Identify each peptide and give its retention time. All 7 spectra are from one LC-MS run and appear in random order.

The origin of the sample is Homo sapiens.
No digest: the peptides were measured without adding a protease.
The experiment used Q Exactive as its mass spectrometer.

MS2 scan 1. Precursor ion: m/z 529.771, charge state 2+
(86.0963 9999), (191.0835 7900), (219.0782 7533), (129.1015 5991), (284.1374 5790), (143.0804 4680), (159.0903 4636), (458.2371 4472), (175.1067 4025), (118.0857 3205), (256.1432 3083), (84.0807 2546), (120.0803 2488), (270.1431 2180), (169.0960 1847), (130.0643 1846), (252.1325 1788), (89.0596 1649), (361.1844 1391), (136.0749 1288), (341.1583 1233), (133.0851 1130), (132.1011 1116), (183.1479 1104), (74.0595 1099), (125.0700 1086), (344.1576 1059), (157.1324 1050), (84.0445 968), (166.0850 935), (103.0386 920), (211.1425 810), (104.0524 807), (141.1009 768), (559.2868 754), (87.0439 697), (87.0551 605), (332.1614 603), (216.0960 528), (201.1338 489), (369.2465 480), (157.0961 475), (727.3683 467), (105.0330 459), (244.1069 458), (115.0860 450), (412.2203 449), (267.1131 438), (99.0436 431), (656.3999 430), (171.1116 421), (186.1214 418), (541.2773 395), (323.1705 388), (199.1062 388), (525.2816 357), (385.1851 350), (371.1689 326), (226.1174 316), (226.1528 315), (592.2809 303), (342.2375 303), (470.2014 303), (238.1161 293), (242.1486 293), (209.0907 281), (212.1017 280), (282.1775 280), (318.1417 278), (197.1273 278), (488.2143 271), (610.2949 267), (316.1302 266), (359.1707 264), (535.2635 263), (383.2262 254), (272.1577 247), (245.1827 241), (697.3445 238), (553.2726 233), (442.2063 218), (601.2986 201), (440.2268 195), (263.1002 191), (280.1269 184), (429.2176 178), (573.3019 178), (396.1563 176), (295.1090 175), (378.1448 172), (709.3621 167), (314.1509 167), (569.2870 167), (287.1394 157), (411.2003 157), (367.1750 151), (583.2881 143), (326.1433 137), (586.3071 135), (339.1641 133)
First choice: SMLPATPWGV
Conf.: 0.99
Assignments: 74.0595 is imm(T) | 86.0963 is imm(L/I) | 104.0524 is imm(M) | 118.0857 is y(1) | 141.1009 is int. PA-CO | 157.0961 is y(2)-H2O | 159.0903 is imm(W) | 169.0960 is int. PA | 171.1116 is int. TP-CO | 175.1067 is y(2) | 183.1479 is int. LP-CO | 191.0835 is a(2) | 199.1062 is int. TP | 211.1425 is int. LP | 219.0782 is b(2) | 244.1069 is int. WG | 252.1325 is int. PAT-H2O | 256.1432 is int. PW-CO | 270.1431 is int. PAT | 282.1775 is int. LPA | 284.1374 is int. PW | 314.1509 is b(3)-H2O | 332.1614 is b(3) | 341.1583 is int. PWG | 361.1844 is y(3) | 367.1750 is int. TPW-H2O | 383.2262 is int. LPAT | 385.1851 is int. TPW | 411.2003 is b(4)-H2O | 429.2176 is b(4) | 440.2268 is y(4)-H2O | 442.2063 is int. TPWG | 458.2371 is y(4) | 541.2773 is y(5)-H2O | 553.2726 is int. PATPW | 559.2868 is y(5) | 573.3019 is a(6) | 583.2881 is b(6)-H2O | 601.2986 is b(6) | 610.2949 is int. PATPWG | 709.3621 is y(7)-H2O | 727.3683 is y(7)
Recorded at 69.4 min

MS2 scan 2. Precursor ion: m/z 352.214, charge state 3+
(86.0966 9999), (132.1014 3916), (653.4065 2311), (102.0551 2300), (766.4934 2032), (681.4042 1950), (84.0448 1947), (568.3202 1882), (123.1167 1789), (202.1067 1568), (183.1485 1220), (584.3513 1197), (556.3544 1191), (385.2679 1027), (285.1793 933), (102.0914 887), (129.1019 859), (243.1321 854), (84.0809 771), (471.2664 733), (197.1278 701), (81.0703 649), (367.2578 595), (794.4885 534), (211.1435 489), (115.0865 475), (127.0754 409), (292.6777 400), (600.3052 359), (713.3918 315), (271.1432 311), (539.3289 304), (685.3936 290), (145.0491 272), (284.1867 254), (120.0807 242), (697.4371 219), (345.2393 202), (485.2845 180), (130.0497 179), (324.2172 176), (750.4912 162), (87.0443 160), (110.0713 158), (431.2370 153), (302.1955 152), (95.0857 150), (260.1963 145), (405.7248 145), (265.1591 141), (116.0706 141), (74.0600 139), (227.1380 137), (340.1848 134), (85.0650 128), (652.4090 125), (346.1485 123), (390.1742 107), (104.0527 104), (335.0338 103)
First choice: KRGEIPLEL
Conf.: 0.98
Assignments: 84.0448 is imm(E-H2O) | 84.0809 is imm(K-NH3) | 86.0966 is imm(L/I) | 102.0551 is imm(E) | 132.1014 is y(1) | 243.1321 is y(2)-H2O | 292.6777 is b(5)^2+ | 324.2172 is b(3)-H2O | 340.1848 is int. EIP | 471.2664 is b(4) | 556.3544 is a(5) | 584.3513 is b(5) | 653.4065 is a(6) | 681.4042 is b(6) | 766.4934 is a(7) | 794.4885 is b(7)
Recorded at 41.8 min

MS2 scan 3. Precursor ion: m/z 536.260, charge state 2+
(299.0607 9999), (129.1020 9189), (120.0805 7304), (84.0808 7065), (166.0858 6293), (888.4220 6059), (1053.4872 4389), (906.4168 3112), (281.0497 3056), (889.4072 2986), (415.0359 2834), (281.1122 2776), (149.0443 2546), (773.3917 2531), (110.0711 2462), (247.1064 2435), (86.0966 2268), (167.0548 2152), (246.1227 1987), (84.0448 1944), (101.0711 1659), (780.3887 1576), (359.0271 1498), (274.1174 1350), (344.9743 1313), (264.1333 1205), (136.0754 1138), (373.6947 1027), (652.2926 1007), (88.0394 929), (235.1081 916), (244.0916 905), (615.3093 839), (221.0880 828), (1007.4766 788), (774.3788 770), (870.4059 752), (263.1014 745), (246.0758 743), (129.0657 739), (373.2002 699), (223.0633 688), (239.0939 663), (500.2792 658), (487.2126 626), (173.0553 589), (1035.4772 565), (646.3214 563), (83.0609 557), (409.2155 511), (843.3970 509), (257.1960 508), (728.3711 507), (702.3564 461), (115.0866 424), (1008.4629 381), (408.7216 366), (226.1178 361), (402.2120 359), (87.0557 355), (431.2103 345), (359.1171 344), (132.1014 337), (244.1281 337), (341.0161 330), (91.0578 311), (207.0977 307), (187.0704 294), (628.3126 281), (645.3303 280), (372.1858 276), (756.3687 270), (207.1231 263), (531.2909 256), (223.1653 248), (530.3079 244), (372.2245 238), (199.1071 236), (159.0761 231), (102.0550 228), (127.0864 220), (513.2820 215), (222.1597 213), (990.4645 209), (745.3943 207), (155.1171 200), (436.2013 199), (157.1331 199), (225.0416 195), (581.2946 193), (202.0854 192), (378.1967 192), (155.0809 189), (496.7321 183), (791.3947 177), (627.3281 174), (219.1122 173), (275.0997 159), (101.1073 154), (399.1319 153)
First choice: QYKKDGADF
Conf.: 0.99
Assignments: 84.0448 is imm(Q-NH3) | 84.0808 is imm(K-NH3) | 88.0394 is imm(D) | 101.0711 is a(1) | 101.1073 is imm(K) | 120.0805 is imm(F) | 136.0754 is imm(Y) | 166.0858 is y(1) | 244.0916 is int. DGA | 263.1014 is y(2)-H2O | 264.1333 is a(2) | 274.1174 is b(2)-H2O | 275.0997 is b(2)-NH3 | 281.1122 is y(2) | 359.1171 is int. DGAD | 372.1858 is int. KDGA | 372.2245 is int. KKD | 402.2120 is b(3)-H2O | 530.3079 is b(4)-H2O | 531.2909 is b(4)-NH3 | 645.3303 is b(5)-H2O | 646.3214 is b(5)-NH3 | 652.2926 is y(6) | 702.3564 is b(6)-H2O | 773.3917 is b(7)-H2O | 774.3788 is b(7)-NH3 | 780.3887 is y(7) | 791.3947 is b(7) | 888.4220 is b(8)-H2O | 889.4072 is b(8)-NH3 | 906.4168 is b(8)
Recorded at 19.2 min

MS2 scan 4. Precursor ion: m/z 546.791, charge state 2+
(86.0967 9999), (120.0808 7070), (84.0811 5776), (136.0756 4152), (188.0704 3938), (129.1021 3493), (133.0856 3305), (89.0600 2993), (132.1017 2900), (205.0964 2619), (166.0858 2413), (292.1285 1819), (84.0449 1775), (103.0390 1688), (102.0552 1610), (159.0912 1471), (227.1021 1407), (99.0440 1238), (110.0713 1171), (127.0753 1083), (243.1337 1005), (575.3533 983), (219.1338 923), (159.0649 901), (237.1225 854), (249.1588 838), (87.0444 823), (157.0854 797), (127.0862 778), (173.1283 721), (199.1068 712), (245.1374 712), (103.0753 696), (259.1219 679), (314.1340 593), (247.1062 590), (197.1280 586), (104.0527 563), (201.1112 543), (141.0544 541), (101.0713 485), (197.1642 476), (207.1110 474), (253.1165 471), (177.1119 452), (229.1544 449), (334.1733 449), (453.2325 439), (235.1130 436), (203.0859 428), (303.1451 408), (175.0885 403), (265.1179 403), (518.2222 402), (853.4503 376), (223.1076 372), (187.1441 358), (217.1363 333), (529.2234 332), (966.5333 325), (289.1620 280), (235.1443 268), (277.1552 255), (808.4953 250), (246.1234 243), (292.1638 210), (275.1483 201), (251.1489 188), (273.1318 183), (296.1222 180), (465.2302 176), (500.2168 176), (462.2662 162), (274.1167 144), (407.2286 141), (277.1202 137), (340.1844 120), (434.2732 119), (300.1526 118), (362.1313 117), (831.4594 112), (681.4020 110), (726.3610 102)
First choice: KYGLLPESW
Conf.: 0.99
Assignments: 84.0449 is imm(E-H2O) | 84.0811 is imm(K-NH3) | 86.0967 is imm(L/I) | 102.0552 is imm(E) | 136.0756 is imm(Y) | 159.0912 is imm(W) | 205.0964 is y(1) | 274.1167 is y(2)-H2O | 292.1285 is y(2) | 292.1638 is b(2) | 296.1222 is int. PES-H2O | 314.1340 is int. PES | 334.1733 is int. YGL | 340.1844 is int. LPE | 434.2732 is a(4) | 462.2662 is b(4) | 500.2168 is y(4)-H2O | 518.2222 is y(4) | 575.3533 is b(5)
Recorded at 59.9 min

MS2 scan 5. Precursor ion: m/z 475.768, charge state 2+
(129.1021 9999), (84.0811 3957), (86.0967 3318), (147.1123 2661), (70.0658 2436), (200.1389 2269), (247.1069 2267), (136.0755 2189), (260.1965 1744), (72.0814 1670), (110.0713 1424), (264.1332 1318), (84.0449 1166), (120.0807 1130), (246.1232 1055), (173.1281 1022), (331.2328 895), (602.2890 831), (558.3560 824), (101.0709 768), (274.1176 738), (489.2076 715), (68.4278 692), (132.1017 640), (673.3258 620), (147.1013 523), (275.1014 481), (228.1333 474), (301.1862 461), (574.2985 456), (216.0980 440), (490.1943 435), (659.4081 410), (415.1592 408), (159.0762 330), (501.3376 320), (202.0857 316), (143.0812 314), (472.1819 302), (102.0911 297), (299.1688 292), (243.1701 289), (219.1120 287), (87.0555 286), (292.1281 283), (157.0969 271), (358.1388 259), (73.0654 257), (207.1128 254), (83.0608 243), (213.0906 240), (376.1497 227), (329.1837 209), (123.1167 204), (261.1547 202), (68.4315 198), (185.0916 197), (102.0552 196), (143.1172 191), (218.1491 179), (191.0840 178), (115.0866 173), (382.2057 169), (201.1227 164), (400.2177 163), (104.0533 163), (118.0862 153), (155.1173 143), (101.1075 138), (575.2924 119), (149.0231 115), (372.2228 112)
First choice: QYTGGIAKL
Conf.: 0.99
Assignments: 84.0449 is imm(Q-NH3) | 84.0811 is imm(K-NH3) | 86.0967 is imm(L/I) | 101.0709 is a(1) | 101.1075 is imm(K) | 132.1017 is y(1) | 136.0755 is imm(Y) | 216.0980 is int. TGG | 228.1333 is int. GGI | 243.1701 is y(2)-NH3 | 260.1965 is y(2) | 264.1332 is a(2) | 274.1176 is b(2)-H2O | 275.1014 is b(2)-NH3 | 292.1281 is b(2) | 299.1688 is int. GGIA | 331.2328 is y(3) | 376.1497 is b(3)-NH3 | 489.2076 is b(5)-H2O | 490.1943 is b(5)-NH3 | 501.3376 is y(5) | 558.3560 is y(6) | 602.2890 is b(6)-H2O | 659.4081 is y(7) | 673.3258 is b(7)-H2O
Recorded at 35.6 min

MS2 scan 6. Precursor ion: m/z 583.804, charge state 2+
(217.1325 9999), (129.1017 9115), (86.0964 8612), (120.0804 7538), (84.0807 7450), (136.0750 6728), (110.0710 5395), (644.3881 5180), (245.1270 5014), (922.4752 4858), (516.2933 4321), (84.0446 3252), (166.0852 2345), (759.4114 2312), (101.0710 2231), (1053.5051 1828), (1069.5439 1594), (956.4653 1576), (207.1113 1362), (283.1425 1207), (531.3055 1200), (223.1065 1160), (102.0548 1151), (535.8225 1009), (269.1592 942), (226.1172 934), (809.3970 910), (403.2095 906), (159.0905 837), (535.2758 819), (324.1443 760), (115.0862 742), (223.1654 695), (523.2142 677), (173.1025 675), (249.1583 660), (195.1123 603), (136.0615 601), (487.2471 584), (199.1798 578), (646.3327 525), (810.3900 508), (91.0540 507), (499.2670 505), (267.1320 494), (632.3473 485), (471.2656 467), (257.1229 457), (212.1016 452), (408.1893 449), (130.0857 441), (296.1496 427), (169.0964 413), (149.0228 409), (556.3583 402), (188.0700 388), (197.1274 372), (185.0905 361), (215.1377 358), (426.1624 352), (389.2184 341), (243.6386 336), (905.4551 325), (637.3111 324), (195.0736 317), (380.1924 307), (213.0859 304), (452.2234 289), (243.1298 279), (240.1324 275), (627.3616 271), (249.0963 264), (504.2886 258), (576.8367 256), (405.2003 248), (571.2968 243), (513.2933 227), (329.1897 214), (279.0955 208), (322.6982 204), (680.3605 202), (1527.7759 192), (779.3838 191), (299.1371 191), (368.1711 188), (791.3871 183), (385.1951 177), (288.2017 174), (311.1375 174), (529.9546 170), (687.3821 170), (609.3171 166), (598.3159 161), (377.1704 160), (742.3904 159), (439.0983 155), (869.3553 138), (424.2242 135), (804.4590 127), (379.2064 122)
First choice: PFYDKPMRI
Conf.: 0.99
Assignments: 84.0807 is imm(K-NH3) | 86.0964 is imm(L/I) | 120.0804 is imm(F) | 136.0750 is imm(Y) | 217.1325 is a(2) | 245.1270 is b(2) | 279.0955 is int. YD | 283.1425 is int. FY-CO | 288.2017 is y(2) | 311.1375 is int. FY | 322.6982 is y(5)^2+ | 380.1924 is a(3) | 408.1893 is b(3) | 426.1624 is int. FYD | 499.2670 is y(4)-NH3 | 513.2933 is int. KPMR | 516.2933 is y(4) | 523.2142 is b(4) | 535.2758 is y(8)^2+ | 627.3616 is y(5)-NH3 | 644.3881 is y(5) | 742.3904 is y(6)-NH3 | 759.4114 is y(6) | 905.4551 is y(7)-NH3 | 922.4752 is y(7) | 1069.5439 is y(8)
Recorded at 41.6 min

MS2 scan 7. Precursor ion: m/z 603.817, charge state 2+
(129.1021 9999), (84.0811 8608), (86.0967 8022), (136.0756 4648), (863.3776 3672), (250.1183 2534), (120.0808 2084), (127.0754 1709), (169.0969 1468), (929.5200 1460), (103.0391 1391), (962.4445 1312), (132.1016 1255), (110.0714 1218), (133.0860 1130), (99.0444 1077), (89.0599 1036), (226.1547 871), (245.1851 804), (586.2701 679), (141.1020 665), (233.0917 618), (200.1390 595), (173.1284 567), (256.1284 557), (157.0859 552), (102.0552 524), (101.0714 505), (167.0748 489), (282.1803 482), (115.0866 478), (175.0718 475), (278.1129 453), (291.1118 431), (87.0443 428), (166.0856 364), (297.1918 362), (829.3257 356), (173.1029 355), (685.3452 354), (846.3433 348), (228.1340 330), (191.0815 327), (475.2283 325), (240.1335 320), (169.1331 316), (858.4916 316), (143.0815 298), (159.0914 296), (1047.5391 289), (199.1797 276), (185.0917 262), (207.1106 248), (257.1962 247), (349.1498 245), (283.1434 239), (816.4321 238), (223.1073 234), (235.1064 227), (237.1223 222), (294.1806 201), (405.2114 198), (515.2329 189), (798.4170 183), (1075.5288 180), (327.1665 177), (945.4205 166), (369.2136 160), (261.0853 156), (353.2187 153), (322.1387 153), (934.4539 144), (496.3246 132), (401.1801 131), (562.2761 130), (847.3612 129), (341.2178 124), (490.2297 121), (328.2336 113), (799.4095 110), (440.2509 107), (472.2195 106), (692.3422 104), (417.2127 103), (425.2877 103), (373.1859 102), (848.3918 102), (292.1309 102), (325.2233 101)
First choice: NYAGRWDVLI
Conf.: 0.99
Assignments: 86.0967 is imm(L/I) | 132.1016 is y(1) | 136.0756 is imm(Y) | 159.0914 is imm(W) | 245.1851 is y(2) | 250.1183 is a(2) | 261.0853 is b(2)-NH3 | 278.1129 is b(2) | 292.1309 is int. YAG | 349.1498 is b(3) | 401.1801 is int. WDV | 515.2329 is int. GRWD | 562.2761 is b(5) | 846.3433 is b(7)-NH3 | 863.3776 is b(7) | 929.5200 is y(8) | 934.4539 is a(8) | 945.4205 is b(8)-NH3 | 962.4445 is b(8) | 1047.5391 is a(9) | 1075.5288 is b(9)
Recorded at 62.0 min